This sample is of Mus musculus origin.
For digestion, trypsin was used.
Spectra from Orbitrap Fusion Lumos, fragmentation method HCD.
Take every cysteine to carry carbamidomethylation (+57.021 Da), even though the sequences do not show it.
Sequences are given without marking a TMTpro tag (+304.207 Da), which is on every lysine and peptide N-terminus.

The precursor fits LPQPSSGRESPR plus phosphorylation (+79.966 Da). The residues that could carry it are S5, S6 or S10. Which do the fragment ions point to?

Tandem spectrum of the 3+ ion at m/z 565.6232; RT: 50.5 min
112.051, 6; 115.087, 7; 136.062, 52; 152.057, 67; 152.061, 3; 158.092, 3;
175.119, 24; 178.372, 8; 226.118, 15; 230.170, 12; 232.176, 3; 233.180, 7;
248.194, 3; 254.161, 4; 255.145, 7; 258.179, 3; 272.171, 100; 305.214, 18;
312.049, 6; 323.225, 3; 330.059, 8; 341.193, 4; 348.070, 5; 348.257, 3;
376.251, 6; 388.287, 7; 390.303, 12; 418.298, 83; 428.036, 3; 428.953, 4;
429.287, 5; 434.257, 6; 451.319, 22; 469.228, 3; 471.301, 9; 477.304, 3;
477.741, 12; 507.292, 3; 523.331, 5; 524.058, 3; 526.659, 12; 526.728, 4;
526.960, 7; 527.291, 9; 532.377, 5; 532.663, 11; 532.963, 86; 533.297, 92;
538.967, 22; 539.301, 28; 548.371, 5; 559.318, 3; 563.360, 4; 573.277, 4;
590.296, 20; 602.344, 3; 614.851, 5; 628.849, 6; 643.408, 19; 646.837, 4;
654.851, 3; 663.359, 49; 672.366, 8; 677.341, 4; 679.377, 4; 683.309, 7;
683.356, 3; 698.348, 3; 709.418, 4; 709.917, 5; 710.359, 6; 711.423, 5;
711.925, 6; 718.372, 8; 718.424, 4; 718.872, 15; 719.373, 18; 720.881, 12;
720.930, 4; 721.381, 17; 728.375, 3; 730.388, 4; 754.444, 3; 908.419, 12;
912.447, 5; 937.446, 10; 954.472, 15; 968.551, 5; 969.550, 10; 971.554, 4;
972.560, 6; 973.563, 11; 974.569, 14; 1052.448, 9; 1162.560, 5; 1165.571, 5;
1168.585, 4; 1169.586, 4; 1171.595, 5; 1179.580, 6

A modification at S10 accounts for b(9)++ at 628.849 and b(7) at 971.554, whereas one at S6 does not. Putting the modification on S10 matches b(9)++ at 628.849 and b(7) at 971.554; putting it on S5 does not. So it is S10: LPQPSSGRES(ph)PR.

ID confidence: 99%
Annotation:
y(1)-NH3: 158.092
y(1): 175.119
y(2)-H2O: 254.161
y(2)-NH3: 255.145
y(2): 272.171
intact tag: 305.214
y(3)-H3PO4: 341.193
a(1): 390.303
b(1): 418.298
y(9)-H3PO4++: 477.741
y(9)++: 526.728
precursor-H3PO4+++: 532.963
precursor-H3PO4+++ isotope: 533.297
y(11)-H3PO4++: 590.296
b(9)++: 628.849
b(3): 643.408
b(10)-H3PO4++: 663.359
y(6)-H3PO4: 683.356
y(9)-H3PO4: 954.472
b(7): 971.554
y(9): 1052.448
y(11)-H3PO4: 1179.580